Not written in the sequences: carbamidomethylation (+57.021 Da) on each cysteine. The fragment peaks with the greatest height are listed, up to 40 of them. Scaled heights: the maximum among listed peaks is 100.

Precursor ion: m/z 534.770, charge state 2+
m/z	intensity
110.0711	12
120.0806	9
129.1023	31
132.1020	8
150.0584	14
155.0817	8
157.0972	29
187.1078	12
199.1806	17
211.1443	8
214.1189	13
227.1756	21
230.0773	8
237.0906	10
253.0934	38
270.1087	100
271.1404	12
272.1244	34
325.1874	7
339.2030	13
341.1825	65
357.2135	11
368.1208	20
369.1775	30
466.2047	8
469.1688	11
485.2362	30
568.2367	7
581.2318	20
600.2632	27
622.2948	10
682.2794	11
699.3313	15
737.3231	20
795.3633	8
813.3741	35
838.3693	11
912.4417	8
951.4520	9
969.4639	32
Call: VGVNVDHDTL
Match probability: 0.98
Other possibilities: none
Monoisotopic mass: 1067.5247 Da; Intensity explained: 37%; Bond coverage: 7 of 9; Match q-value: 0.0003; Precursor neutral mass: 1067.525 Da
Identified fragments: H immonium at 110.0711; a2 at 129.1023; y1 at 132.1020; b2 at 157.0972; int GVN at 271.1404; int DHD at 368.1208; int NVDH at 466.2047; int DHDT at 469.1688; y4 at 485.2362; y5 at 600.2632; y6 at 699.3313; y7-H2O at 795.3633; y7 at 813.3741; y8 at 912.4417; y9-H2O at 951.4520; y9 at 969.4639

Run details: Material from Caenorhabditis elegans was analysed. Cleavage enzyme: chymotrypsin.